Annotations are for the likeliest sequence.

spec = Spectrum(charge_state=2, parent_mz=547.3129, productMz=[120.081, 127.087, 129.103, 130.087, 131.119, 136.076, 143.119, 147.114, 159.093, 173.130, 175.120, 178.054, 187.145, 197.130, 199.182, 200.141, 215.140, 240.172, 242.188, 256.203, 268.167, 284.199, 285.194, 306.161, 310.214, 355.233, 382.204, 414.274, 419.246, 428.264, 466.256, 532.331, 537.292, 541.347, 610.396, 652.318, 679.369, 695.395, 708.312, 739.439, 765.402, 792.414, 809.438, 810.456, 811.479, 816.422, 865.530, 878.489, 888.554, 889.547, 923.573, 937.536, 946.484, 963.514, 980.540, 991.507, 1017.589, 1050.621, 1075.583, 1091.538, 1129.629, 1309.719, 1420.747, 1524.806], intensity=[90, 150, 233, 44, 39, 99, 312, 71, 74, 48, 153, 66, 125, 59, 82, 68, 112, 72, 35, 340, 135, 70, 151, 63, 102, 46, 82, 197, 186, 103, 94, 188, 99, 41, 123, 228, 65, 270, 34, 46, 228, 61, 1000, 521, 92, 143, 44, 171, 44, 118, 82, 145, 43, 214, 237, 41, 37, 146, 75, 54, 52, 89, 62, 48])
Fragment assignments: 175.120 y1 +R, 306.161 y2 +M, 419.246 y3 +L, 532.331 y4 +I, 695.395 y5 +Y, 809.438 y6 +N, 980.540 y7 +K(carb), 285.194 b2 +IK(carb), 792.414 y6-NH3, 963.514 y7-NH3, 268.167 b2-NH3, 136.076 immonium Y
What it could be:
1. IK(carb)NYILMR (prob. 85%)
Mods: carbamylation on K2
Calculated monoisotopic mass: 1092.6114 Da
Backbone bonds with an ion: 7 of 7
Precursor neutral mass: 1092.611 Da
Order taken from the database: none

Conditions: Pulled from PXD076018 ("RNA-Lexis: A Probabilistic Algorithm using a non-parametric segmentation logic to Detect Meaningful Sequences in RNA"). The biological source of the sample is Homo sapiens. For digestion, trypsin was used. For these measurements the instrument was Orbitrap Exploris 480. Note that fragments of known charge are reported as if singly charged.